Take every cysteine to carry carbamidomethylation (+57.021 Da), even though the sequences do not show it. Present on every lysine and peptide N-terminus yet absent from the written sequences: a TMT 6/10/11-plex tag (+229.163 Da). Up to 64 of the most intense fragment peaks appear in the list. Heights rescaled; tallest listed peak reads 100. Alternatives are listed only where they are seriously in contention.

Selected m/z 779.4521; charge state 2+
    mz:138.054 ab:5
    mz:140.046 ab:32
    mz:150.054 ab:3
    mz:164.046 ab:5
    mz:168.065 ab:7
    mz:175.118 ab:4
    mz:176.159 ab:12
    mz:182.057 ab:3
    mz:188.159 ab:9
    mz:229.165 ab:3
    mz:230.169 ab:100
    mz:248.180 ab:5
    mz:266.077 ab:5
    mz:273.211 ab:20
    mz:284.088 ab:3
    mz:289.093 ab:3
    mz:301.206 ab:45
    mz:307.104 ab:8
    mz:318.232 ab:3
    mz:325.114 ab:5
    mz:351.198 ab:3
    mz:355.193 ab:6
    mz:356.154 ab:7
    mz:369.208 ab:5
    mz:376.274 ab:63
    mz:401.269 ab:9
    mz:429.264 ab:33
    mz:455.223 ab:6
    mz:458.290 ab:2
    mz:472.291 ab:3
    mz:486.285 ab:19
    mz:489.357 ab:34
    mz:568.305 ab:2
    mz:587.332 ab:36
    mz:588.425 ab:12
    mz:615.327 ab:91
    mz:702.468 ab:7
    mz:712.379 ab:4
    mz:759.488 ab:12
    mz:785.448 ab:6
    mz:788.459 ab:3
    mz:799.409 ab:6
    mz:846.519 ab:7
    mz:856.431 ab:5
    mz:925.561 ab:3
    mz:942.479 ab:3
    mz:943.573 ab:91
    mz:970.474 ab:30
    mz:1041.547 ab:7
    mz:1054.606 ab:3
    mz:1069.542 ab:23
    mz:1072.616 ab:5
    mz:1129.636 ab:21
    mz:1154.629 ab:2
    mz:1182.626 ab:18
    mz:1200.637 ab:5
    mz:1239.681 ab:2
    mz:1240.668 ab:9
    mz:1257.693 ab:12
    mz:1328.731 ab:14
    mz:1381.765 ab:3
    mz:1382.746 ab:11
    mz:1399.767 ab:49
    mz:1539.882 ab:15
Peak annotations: {"y1 +K": 376.274, "y2 +L": 489.357, "y3 +V": 588.425, "y4 +N": 702.468, "y5 +G": 759.488, "y6 +S": 846.519, "y7 +P": 943.573, "y7 2+": 472.291, "y8 +E": 1072.616, "y9 +G": 1129.636, "y10 +Q": 1257.693, "b1 +A": 301.206, "b2 +Q": 429.264, "b3 +G": 486.285, "b4 +E": 615.327, "b5 +P": 712.379, "b6 +S": 799.409, "b7 +G": 856.431, "b8 +N": 970.474, "b9 +V": 1069.542, "b10 +L": 1182.626, "y7-H2O": 925.561, "y8-H2O": 1054.606, "y10-H2O": 1239.681, "y10-NH3": 1240.668, "a1": 273.211, "a2": 401.269, "a3": 458.290, "a4": 587.332, "a8": 942.479, "a9": 1041.547, "a10": 1154.629, "internal PSGN": 356.154, "internal PSGNV": 455.223, "internal PSGNVL": 568.305, "cleaved tag": 230.169}
Putative peptide: AQGEPSGNVLK
Match probability: 0.99
Mods: only the fixed ones | Formula: C62[13C]8H118N16[15N]2O21 | Share of listed intensity explained: 76% | Cleavages seen: 10 of 10 | Source protein: UMOD/GP2/OIT3-like D8C domain-containing protein (NEMVEDRAFT_v1g242253, A7S1S9) | Location: 34-44 | Measured neutral mass: 1556.890 Da | Residues the ladder does not order: none

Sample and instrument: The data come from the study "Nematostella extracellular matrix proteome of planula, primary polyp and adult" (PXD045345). The sample originates from Nematostella vectensis. Sample conditions: material: decellularized mesoglea (extracellular matrix). Peptides were produced with trypsin as the protease. Analysis was carried out on Q Exactive.